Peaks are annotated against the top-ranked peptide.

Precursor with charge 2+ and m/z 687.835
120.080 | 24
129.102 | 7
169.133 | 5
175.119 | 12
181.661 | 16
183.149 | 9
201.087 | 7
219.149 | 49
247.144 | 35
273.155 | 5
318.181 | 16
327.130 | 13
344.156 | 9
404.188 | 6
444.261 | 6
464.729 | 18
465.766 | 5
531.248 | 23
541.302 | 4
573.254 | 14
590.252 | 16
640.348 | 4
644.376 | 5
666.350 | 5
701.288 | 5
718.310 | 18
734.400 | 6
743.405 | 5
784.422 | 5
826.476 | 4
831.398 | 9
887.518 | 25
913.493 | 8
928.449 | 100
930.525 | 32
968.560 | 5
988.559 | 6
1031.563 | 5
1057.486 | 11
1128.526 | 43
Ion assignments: imm. F at 120.080, y(1) at 175.119, internal AE at 201.087, a(2) at 219.149, b(2) at 247.144, b(3) at 318.181, y(4) at 404.188, y(9)²⁺ at 464.729, y(6) at 590.252, y(7)-NH3 at 701.288, y(7) at 718.310, y(8) at 831.398, y(9) at 928.449, y(10) at 1057.486, y(11) at 1128.526
Peptide: FVAEPIQGEGGDR (prob. 0.99)
PTMs: none; Monoisotopic mass: 1373.6575 Da; Share of listed intensity explained: 61%; Backbone bonds with an ion: 8 of 12; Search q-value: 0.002; Measured neutral mass: 1373.655 Da; Cleavage: one end was not made by the enzyme; Stretches of unproven order: F1-V2, G8-E9, G10-D12

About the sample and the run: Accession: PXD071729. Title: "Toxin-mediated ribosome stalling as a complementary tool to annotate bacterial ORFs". Biological source: Mycobacterium tuberculosis H37Rv. The protein sample was treated with trypsin for digestion. Measurements were performed with Orbitrap Eclipse as the instrument.